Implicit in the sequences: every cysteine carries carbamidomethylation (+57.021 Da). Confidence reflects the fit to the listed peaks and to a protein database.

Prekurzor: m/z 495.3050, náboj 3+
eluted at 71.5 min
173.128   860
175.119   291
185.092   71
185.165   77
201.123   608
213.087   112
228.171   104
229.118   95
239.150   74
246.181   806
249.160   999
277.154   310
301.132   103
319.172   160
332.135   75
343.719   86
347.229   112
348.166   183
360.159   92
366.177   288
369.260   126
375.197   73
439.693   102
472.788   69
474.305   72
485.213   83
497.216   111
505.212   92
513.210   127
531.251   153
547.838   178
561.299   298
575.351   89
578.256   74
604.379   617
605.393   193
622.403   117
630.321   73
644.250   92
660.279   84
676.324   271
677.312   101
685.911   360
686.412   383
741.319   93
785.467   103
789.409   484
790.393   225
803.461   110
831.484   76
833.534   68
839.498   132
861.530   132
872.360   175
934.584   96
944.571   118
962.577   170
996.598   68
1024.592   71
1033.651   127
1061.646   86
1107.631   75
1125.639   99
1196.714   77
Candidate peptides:
1. IYLVRPVGPAATVK 0.90
Monoisotopic mass: 1482.8922 Da
Precursor error: +0.6 ppm
Intensity explained: 39%
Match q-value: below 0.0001
Taxon: Ruegeria pomeroyi
Order not fixed by the main ion series: V4-R5, P6-A11, V13-K14
Interpreted peaks: 201.123 y4-NH3²⁺; 228.171 y2-H2O; 246.181 y2; 249.160 a2; 277.154 b2; 347.229 y3; 369.260 internal-LVR; 547.838 y11²⁺; 604.379 y12²⁺; 685.911 y13²⁺; 686.412 y13²⁺ M+1; 839.498 y9

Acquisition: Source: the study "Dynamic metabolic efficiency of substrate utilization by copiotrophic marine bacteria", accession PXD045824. Organisms in this study: Alteromonas macleodii and Ruegeria pomeroyi DSS-3. The sample: strain: DSS-3; material: cells; medium: glucose + acetate. The digest was prepared with trypsin. The measurements were made on Orbitrap Fusion.